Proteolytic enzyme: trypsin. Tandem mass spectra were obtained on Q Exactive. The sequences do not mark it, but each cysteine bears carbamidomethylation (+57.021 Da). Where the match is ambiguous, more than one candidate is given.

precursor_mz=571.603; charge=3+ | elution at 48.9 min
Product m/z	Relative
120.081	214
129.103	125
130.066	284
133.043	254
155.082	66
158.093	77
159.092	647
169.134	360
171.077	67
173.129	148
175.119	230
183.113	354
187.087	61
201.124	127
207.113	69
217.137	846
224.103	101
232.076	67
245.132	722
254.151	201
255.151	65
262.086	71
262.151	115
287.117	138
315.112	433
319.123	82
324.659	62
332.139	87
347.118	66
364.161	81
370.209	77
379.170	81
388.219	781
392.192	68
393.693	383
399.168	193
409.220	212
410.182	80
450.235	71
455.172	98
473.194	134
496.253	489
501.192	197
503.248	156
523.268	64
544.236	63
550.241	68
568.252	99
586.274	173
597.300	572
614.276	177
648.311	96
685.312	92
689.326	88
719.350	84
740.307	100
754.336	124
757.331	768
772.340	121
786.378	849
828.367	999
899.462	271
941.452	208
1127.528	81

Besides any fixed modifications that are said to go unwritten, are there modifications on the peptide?
No modifications to list.

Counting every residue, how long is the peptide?
15 residues long.

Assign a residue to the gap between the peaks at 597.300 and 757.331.
Spacing 160.031 -> cysteine (C) with carbamidomethylation, residue mass 160.031.

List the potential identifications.
LSAPGCWLACTSFSR
Certainty: 0.99
Other possibilities: none found

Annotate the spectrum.
175.119: y1 | 262.151: y2 | 409.220: y3 | 496.253: y4 | 597.300: y5 | 757.331: y6 | 379.170: y6 2+ | 828.367: y7 | 941.452: y8 | 1127.528: y9 | 201.124: b2 | 772.340: b7 | 158.093: y1-NH3 | 392.192: y3-NH3 | 740.307: y6-NH3 | 183.113: b2-H2O | 254.151: b3-H2O | 568.252: b6-H2O | 754.336: b7-H2O | 173.129: a2 | 155.082: int(PG) | 232.076: int(AC) | 262.086: int(CT) | 315.112: int(PGC) | 319.123: int(CW-CO) | 347.118: int(CW) | 501.192: int(PGCW) | 614.276: int(PGCWL) | 685.312: int(PGCWLA) | 120.081: Imm-F | 133.043: Imm-C(cam) | 159.092: Imm-W

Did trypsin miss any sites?
There are none.

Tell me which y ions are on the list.
y1, y2, y3, y4, y5, y6, y7, y8 and y9.

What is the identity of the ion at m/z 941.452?
The ion y8 gives the peak at m/z 941.452; it corresponds to the last 8 residues (LACTSFSR), charge 1+.

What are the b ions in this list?
b2 and b7.